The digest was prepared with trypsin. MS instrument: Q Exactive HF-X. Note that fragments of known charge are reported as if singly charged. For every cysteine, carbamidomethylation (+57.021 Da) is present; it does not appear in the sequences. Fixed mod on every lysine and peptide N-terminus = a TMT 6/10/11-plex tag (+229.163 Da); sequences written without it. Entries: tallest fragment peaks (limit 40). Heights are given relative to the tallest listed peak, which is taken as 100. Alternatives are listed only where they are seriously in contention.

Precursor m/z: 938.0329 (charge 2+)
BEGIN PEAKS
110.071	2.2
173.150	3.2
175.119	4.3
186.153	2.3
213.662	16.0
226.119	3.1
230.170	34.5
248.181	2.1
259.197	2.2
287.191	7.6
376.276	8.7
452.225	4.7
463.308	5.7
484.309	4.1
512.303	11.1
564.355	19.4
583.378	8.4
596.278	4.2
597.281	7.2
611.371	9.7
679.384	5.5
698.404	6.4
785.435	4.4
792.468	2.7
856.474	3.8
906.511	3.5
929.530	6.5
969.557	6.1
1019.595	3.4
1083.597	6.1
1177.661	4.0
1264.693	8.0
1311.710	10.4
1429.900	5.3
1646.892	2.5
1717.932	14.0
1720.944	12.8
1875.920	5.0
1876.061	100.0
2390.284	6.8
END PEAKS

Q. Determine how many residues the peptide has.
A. Residues: 14.

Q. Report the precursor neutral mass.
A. Evaluating 2 × (m/z − 1.00728) gives 1874.051 Da.

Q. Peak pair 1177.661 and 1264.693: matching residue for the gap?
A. Difference 87.032, in line with serine (S) (residue mass 87.032).

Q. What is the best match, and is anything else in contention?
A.
1) GPQVSSALNLDTSK (confident, 99%)

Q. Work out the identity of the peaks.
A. 376.276 y1, 463.308 y2, 564.355 y3, 679.384 y4, 792.468 y5, 906.511 y6, 1019.595 y7, 1177.661 y9, 1264.693 y10, 287.191 b1, 512.303 b3, 611.371 b4, 698.404 b5, 785.435 b6, 856.474 b7, 969.557 b8, 1083.597 b9, 1311.710 b11, 259.197 a1, 484.309 a3, 583.378 a4, 230.170 intact tag

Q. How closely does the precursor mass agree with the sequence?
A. The calculated m/z comes out at 938.0330, for an error of -0.1 ppm.

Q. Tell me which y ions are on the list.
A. y1, y2, y3, y4, y5, y6, y7, y9 and y10.